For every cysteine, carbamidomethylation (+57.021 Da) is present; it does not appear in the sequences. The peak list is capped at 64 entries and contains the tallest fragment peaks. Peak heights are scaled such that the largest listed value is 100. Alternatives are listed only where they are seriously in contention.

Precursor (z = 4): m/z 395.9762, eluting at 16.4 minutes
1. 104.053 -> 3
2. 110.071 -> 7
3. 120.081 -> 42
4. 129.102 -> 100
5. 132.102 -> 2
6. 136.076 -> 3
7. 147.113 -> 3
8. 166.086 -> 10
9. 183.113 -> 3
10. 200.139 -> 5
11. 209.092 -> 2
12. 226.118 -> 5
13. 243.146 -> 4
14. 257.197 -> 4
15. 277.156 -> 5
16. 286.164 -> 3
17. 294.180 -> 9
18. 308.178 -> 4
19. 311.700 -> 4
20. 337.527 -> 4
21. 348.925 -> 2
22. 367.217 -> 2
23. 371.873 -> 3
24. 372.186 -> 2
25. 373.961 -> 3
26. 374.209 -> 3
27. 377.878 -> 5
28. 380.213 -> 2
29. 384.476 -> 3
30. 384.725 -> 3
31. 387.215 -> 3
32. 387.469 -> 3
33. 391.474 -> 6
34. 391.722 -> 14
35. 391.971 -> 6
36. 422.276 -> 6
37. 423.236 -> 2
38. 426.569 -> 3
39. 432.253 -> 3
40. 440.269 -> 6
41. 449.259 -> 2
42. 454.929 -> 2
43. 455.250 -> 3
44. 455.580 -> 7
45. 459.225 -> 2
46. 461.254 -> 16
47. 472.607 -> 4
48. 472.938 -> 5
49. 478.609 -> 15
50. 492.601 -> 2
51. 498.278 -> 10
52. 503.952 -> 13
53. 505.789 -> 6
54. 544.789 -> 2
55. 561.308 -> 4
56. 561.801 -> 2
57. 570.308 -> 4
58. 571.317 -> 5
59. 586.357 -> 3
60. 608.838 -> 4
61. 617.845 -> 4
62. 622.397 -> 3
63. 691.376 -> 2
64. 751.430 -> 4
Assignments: immonium M at 104.05, immonium F at 120.08, y1 at 166.09, b2-17 at 183.11, b2 at 200.14, internal KN at 243.15, internal KK at 257.20, y2-17 at 277.16, b5^2 at 286.16, y2 at 294.18, y5^2 at 311.70, y8^3 at 337.53, y6-18^2 at 367.22, internal NKE at 372.19, p-18^4 at 391.47, p-17^4 at 391.72, p-17^4 iso1 at 391.97, y3 at 422.28, y10^3 at 423.24, y7^2 at 440.27, y11^3 at 461.25, b12^3 at 472.61, b12^3 iso1 at 472.94, y12^3 at 503.95, y8^2 at 505.79, y9-18^2 at 561.31, y9-17^2 at 561.80, y9^2 at 570.31, b5 at 571.32, y5 at 622.40, y11^2 at 691.38, y6 at 751.43
ID: AKNKEMKESIKKF 99%
Molecular formula: C70H121N19O20S | Precursor mass error: +0.1 ppm | Matched intensity: 49% | Source protein: Mitochondrial import inner membrane translocase subunit TIM44 (TIMM44, O43615) | Species: Homo sapiens | Residues whose order the peaks leave open: S9-I10

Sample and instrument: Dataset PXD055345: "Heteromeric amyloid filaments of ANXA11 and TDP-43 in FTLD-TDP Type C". The sample under study is from Homo sapiens. Experimental condition: material: prefrontal cortex, sarkosyl-insoluble filament extract; clinical group: FTLD-TDP type C; extract: sarkosyl-insoluble, chymotrypsin digest; fraction: 4. Protein digestion was performed with chymotrypsin. Acquired on Q Exactive Plus with HCD.